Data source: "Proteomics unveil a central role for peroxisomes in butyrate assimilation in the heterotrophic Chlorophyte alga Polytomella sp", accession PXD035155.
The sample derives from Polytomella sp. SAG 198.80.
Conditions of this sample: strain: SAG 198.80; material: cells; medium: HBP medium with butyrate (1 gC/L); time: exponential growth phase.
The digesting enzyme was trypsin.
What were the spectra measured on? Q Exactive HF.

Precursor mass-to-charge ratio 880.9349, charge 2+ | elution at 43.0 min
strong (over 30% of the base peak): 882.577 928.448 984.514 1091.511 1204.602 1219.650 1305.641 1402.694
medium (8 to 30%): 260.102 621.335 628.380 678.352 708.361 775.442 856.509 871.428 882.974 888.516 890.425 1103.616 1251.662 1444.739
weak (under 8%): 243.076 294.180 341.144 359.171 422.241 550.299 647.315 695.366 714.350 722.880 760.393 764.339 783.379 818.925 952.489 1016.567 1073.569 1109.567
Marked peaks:
| m/z | ion |
|---|---|
| 260.102 | b2 |
| 294.180 | y2 |
| 359.171 | b3 |
| 422.241 | y4 |
| 550.299 | y5 |
| 621.335 | y6 |
| 708.361 | y7 |
| 871.428 | y8 |
| 928.448 | y9 |
| 1091.511 | y10 |
| 1204.602 | y11 |
| 1305.641 | y12 |
| 1402.694 | y13 |
Candidate: GW[+15.9949]VPTLYGYSAQGAFK (likely, 75%)
Neutral mass: 1759.855 Da